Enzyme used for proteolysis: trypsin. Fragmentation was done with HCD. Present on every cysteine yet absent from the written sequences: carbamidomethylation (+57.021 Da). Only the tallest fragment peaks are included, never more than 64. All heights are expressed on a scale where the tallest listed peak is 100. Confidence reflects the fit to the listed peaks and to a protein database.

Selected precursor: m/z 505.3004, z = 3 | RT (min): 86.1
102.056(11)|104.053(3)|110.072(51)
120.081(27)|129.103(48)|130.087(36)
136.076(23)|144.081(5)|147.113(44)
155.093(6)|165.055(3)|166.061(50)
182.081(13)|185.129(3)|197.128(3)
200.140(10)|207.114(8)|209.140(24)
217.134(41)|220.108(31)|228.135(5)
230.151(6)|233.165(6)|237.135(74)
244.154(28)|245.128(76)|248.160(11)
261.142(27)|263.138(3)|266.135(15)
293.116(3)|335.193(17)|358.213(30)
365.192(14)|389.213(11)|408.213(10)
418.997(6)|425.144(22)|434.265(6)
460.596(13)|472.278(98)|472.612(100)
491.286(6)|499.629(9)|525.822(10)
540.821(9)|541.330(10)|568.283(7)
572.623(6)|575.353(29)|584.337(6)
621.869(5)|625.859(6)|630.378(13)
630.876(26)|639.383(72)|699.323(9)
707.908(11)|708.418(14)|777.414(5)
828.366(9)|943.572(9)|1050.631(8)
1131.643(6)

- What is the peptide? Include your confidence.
  VHQVLYRALVSTK
Estimated confidence: 99%
Runners-up: n/a

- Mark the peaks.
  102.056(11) none|104.053(3) none|110.072(51) imm. H
120.081(27) none|129.103(48) y1-18|130.087(36) y1-17
136.076(23) imm. Y|144.081(5) none|147.113(44) y1
155.093(6) none|165.055(3) none|166.061(50) none
182.081(13) none|185.129(3) none|197.128(3) none
200.140(10) none|207.114(8) none|209.140(24) a2
217.134(41) none|220.108(31) none|228.135(5) none
230.151(6) y2-18|233.165(6) none|237.135(74) b2
244.154(28) none|245.128(76) none|248.160(11) y2
261.142(27) none|263.138(3) none|266.135(15) none
293.116(3) none|335.193(17) y3|358.213(30) none
365.192(14) b3|389.213(11) none|408.213(10) none
418.997(6) none|425.144(22) none|434.265(6) y4
460.596(13) none|472.278(98) y12^3|472.612(100) y12^3 M+1
491.286(6) none|499.629(9) p-17^3|525.822(10) y9^2
540.821(9) b9^2|541.330(10) none|568.283(7) none
572.623(6) none|575.353(29) y10^2|584.337(6) none
621.869(5) none|625.859(6) none|630.378(13) y11-18^2
630.876(26) y11-17^2|639.383(72) y11^2|699.323(9) none
707.908(11) y12^2|708.418(14) none|777.414(5) none
828.366(9) none|943.572(9) none|1050.631(8) y9
1131.643(6) none